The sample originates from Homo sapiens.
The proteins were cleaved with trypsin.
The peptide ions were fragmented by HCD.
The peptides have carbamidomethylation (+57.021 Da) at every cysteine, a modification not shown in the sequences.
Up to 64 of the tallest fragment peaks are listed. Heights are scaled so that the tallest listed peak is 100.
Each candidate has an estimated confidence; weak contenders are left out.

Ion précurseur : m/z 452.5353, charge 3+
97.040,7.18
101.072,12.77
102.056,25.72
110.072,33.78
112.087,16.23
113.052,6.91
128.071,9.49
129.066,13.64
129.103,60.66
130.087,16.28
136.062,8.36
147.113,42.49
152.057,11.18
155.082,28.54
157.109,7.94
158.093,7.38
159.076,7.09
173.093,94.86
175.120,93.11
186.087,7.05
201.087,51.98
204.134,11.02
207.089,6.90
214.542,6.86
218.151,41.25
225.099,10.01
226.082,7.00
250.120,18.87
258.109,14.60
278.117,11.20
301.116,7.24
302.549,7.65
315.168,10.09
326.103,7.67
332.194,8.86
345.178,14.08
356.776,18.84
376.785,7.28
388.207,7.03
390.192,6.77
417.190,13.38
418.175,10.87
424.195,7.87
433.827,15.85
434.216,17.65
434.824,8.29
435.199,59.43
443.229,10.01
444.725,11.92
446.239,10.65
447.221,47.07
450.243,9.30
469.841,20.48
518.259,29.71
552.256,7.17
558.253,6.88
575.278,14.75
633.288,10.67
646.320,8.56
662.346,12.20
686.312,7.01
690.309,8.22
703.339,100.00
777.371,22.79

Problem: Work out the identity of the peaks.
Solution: 147.11: y1 +K | 218.15: y2 +A | 447.22: y5 +GGD | 518.26: y6 +A | 633.29: y7 +D | 690.31: y8 +G | 159.08: b2 +AS | 424.20: b4 +HQ | 552.26: b5 +Q | 129.10: y1-H2O | 130.09: y1-NH3 | 315.17: y3-H2O | 186.09: internal AGG | 301.12: internal GDAG | 101.07: Q immonium | 110.07: H immonium

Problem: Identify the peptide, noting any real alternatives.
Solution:
1. ASHQQNGDAGGDAK (prob. 0.99)

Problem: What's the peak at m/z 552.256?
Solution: The peak at m/z 552.256 comes from b5, that is, the first 5 residues (ASHQQ), charge 1+.

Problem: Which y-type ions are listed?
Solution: y1, y2, y5, y6, y7 and y8.

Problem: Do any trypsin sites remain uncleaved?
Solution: None.